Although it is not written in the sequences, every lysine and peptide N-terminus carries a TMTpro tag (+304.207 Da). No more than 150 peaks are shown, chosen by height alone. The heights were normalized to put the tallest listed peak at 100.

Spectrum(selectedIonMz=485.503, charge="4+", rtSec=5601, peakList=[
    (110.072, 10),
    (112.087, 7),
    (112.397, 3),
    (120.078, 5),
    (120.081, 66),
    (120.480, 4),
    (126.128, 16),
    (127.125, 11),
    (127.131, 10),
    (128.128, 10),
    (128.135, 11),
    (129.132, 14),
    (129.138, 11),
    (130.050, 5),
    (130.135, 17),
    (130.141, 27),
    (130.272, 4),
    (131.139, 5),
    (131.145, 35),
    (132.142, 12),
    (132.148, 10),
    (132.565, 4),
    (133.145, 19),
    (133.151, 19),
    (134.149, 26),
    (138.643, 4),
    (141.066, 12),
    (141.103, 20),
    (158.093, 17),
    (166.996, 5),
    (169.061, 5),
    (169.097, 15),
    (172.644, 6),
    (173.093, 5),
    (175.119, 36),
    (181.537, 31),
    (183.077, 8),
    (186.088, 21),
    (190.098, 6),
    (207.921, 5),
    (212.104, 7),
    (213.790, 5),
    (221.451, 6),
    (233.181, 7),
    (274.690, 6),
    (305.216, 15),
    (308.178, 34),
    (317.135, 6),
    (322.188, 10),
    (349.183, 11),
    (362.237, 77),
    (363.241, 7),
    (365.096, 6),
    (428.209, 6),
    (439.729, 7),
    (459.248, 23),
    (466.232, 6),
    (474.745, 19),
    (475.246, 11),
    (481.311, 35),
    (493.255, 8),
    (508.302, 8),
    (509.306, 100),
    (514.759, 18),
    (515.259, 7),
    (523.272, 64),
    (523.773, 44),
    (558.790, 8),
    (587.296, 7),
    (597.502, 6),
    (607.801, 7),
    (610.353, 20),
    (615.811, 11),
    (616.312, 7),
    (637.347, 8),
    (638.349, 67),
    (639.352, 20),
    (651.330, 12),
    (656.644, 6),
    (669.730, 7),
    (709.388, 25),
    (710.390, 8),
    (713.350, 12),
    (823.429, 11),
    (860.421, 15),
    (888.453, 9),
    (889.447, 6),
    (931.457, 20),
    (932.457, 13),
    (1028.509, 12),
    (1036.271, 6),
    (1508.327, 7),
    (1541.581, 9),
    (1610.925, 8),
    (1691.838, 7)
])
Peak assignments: 175.119 (y1 +R), 322.188 (y2 +F), 459.248 (y3 +H), 308.178 (y4(2+) +R), 474.745 (y7(2+) +AFD), 523.272 (y8(2+) +P), 349.183 (y8(3+)), 558.790 (y9(2+) +A), 615.811 (y10(2+) +N), 651.330 (y11(2+) +A), 362.237 (b1 +G), 509.306 (b2 +F), 638.349 (b3 +E), 709.388 (b4 +A), 823.429 (b5 +N), 158.093 (y1-NH3), 713.350 (y5-NH3), 860.421 (y6-NH3), 931.457 (y7-NH3), 466.232 (y7-NH3(2+)), 1028.509 (y8-NH3), 514.759 (y8-NH3(2+)), 481.311 (a2), 610.353 (a3), 141.103 (internal-AP-CO), 169.097 (internal-AP), 186.088 (internal-AN), 587.296 (internal-PAFDR), 110.072 (immonium H), 112.087 (immonium R-NH3), 120.081 (immonium F), 305.216 (cleaved tag), 126.128 (reporter ion), 127.125 (reporter ion), 127.131 (reporter ion), 128.128 (reporter ion), 128.135 (reporter ion), 129.132 (reporter ion), 129.138 (reporter ion), 130.135 (reporter ion), 130.141 (reporter ion), 131.139 (reporter ion), 131.145 (reporter ion), 132.142 (reporter ion), 132.148 (reporter ion), 133.145 (reporter ion), 133.151 (reporter ion), 134.149 (reporter ion), 363.241 (b1 iso1), 475.246 (y7(2+) iso1), 515.259 (y8-NH3(2+) iso1), 523.773 (y8(2+) iso1), 616.312 (y10(2+) iso1), 639.352 (b3 iso1), 710.390 (b4 iso1), 932.457 (y7-NH3 iso1)
Candidate peptides:
#1 GFEANAPAFDRHFR | 0.99
Formula: C82[13C]7H128N24[15N]2O23; Share of listed intensity explained: 81%; Organism: Mus musculus; Order not fixed by the main ion series: A8-D10

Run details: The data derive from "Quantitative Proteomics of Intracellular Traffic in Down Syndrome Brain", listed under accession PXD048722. The sample material stems from Mus musculus. The sample: strain: Ts65Dn x B6C3F1 offspring; material: cerebral cortex synaptic fraction; extract: Triton-insoluble synaptic fraction. For digestion, trypsin was used. Tandem mass spectra were obtained on Orbitrap Fusion.